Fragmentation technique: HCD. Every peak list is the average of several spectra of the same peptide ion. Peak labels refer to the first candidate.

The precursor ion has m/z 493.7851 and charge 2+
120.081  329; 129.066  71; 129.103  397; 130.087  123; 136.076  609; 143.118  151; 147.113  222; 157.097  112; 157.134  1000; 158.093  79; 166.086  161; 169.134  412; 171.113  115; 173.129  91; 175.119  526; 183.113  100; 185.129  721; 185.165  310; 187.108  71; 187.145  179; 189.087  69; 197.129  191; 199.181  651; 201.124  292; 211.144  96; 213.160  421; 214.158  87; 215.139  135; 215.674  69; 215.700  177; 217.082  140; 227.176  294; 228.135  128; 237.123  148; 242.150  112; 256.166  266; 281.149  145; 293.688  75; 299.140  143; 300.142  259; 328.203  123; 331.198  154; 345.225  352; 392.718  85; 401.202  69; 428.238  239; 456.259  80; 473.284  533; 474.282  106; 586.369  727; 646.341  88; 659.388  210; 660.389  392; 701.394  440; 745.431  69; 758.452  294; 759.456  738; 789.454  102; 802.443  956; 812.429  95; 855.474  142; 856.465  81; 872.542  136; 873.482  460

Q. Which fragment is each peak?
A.
143.118: internal GL-CO
157.134: a2
158.093: y1-NH3
171.113: internal GL
175.119: y1
185.129: b2
189.087: internal TD-CO
214.158: internal IQ-CO
217.082: internal TD
242.150: internal IQ
293.688: y5(2+)
345.225: y3
392.718: y7-H2O(2+)
401.202: b4
428.238: y8-H2O(2+)
456.259: y4-NH3
473.284: y4
474.282: y4 M+1
586.369: y5
701.394: y6
802.443: y7
855.474: y8-H2O
856.465: y8-H2O M+1
873.482: y8

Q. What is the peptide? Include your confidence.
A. LATDIQGLR
ID confidence: near certain

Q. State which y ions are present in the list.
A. y1, y3, y4, y5, y6, y7 and y8.

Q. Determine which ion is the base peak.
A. The peak at m/z 157.134 comes from a2, that is, the first 2 residues (LA), charge 1+, minus CO.

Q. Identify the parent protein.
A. Flagellar hook-associated protein 3 (flgL, P29744), residues 110 to 118.